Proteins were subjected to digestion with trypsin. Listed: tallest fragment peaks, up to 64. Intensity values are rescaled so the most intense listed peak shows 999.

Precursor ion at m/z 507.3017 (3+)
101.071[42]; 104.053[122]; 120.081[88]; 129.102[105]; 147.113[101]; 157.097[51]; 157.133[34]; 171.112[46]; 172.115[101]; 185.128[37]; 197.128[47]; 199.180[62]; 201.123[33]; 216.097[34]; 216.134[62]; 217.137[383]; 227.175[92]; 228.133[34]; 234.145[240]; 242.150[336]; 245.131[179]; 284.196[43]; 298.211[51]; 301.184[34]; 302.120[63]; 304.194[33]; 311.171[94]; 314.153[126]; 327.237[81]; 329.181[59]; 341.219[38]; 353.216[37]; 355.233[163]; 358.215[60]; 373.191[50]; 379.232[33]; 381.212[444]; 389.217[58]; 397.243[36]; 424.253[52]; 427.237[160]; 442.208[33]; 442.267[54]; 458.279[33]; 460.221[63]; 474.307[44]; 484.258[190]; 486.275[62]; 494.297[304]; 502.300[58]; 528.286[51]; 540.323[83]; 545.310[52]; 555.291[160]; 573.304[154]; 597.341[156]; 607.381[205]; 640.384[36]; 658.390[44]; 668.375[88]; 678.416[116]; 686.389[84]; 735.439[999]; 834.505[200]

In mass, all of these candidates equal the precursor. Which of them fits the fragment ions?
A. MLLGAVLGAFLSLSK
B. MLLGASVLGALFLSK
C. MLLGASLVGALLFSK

Answer: C
Count the b and y ions that match: 5 for A, 12 for B and 14 for C.

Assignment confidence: 0.99
Peak annotations: 104.053 (immonium M), 120.081 (immonium F), 129.102 (y1-H2O+), 147.113 (y1+), 157.097 (int. VG), 157.133 (int. AL-CO), 171.112 (int. LG), 185.128 (int. AL), 199.180 (int. LL-CO), 201.123 (int. SL), 216.097 (int. GAS), 216.134 (y2-H2O+), 217.137 (a2+), 227.175 (int. LL), 228.133 (int. VGA), 234.145 (y2+), 242.150 (int. LGA), 245.131 (b2+), 284.196 (int. LLG), 298.211 (int. ALL), 304.194 (y5++), 329.181 (int. LGAS), 341.219 (int. LVGA), 355.233 (int. LLGA), 358.215 (b3+), 381.212 (y3+), 458.279 (a5+), 486.275 (b5+), 494.297 (y4+), 545.310 (a6+), 555.291 (b6-H2O+), 573.304 (b6+), 607.381 (y5+), 658.390 (a7+), 668.375 (b7-H2O+), 678.416 (y6+), 686.389 (b7+), 735.439 (y7+), 834.505 (y8+)